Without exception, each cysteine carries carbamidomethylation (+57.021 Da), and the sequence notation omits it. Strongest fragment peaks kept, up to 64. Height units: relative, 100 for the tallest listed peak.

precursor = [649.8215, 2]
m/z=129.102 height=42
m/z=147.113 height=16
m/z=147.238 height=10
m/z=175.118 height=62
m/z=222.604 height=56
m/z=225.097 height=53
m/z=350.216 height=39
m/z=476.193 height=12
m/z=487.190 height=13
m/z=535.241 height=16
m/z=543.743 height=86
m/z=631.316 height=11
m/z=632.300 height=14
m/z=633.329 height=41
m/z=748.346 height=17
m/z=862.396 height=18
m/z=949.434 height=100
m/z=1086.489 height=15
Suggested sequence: LVHSNDGTQTAR (99%)
Modifications: none
Elemental formula: C52H87N19O20
Theoretical neutral mass: 1297.6375 Da
Mass error: -6.9 ppm
Bond coverage: 6 of 11
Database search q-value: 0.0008
Source protein: Smoothelin (Smtn, Q921U8)
Location: 670-681
Taxon: Mus musculus
Residues the ladder does not order: L1-V2, G7-A11
Peak assignments:
  949.434 y9
  543.743 y10^2
  175.118 y1
  225.097 int. HS
  633.329 y6
  350.216 b3
  862.396 y8
  748.346 y7
  535.241 y10-NH3^2
  1086.489 y10

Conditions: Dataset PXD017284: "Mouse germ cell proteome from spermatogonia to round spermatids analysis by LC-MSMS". Sample from Mus musculus. Experimental condition: material: male germ cells; fraction: fraction 1. Protease used: trypsin. The mass spectrometer used was Q Exactive HF, with HCD as the fragmentation method.